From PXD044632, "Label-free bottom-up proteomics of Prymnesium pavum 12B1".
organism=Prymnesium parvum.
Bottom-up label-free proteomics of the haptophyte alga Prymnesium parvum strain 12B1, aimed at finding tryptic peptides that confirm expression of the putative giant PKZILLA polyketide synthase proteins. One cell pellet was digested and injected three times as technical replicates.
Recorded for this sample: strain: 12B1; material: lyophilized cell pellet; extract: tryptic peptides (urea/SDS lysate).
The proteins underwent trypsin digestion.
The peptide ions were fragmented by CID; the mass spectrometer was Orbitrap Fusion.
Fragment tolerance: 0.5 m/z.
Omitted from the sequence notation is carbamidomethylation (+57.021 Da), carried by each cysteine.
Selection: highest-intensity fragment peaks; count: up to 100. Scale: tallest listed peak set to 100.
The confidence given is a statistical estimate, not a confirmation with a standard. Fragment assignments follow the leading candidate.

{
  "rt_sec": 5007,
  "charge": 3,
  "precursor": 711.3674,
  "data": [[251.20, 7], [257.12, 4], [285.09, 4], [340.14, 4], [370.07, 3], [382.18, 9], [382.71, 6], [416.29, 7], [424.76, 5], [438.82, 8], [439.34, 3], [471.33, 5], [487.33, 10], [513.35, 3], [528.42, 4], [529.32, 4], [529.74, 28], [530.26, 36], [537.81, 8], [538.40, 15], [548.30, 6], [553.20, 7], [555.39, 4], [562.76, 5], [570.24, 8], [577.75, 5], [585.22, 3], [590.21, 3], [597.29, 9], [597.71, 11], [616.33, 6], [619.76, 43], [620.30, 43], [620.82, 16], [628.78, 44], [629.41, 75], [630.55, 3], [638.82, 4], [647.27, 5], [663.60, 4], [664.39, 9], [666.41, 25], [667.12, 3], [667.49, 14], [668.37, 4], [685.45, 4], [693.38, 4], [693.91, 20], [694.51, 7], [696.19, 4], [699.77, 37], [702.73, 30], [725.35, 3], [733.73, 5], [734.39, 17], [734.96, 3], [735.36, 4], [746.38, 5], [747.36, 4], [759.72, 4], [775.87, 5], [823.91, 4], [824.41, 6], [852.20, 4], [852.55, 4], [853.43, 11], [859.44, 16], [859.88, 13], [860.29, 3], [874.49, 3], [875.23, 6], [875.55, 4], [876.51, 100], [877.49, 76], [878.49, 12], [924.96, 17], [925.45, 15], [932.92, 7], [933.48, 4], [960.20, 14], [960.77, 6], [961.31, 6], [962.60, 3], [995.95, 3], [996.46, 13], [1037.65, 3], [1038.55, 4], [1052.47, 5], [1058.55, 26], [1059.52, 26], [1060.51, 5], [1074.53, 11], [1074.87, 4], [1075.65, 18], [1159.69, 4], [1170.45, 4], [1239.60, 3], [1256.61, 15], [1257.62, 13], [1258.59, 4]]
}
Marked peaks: b2+ = 251.20, b7++ = 382.18, b9++ = 487.33, y10++ = 530.26, b10++ = 537.81, b5+ = 553.20, y12++ = 628.78, b6+ = 666.41, b14++ = 693.91, b8-NH3+ = 859.44, y8+ = 874.49, b8+ = 876.51, y10+ = 1058.55, b10+ = 1074.53, y11+ = 1159.69, y12+ = 1256.61, y12+ M+1 = 1257.62
What it could be:
#1 LHSSQLPLPTPSGAYSTTFK (prob. 99%)
PTMs: none | Elemental formula: C97H150N24O30 | Theoretical neutral mass: 2131.0950 Da | Mass error: -6.8 ppm | Backbone bonds with an ion: 9 of 19 | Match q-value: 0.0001 | Organism: Prymnesium parvum | Observed mass: 2131.080 Da